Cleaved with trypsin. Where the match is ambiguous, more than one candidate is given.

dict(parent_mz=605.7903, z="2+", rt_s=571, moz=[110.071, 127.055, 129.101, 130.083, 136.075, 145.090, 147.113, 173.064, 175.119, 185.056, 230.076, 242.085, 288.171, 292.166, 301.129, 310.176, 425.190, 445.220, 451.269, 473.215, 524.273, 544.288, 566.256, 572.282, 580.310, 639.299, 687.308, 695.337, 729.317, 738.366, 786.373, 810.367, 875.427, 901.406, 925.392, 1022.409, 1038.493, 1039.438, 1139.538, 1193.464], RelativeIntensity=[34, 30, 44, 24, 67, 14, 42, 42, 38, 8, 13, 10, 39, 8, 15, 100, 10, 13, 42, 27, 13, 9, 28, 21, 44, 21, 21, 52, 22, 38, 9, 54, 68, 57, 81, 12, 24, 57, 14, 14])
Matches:
* ATYHVDVDYK - very strong
Mods: none; Precursor neutral mass: 1209.566 Da; Peptide ends: one end was not made by the enzyme
Annotation:
imm(H) 110.071
y1-H2O+ 129.101
imm(Y) 136.075
y1+ 147.113
y2-H2O+ 292.166
internal-YH 301.129
y2+ 310.176
a4+ 445.220
b4+ 473.215
y4+ 524.273
a5+ 544.288
b5+ 572.282
y5+ 639.299
b6+ 687.308
y6+ 738.366
b7+ 786.373
y7+ 875.427
b8+ 901.406
y8+ 1038.493
y9+ 1139.538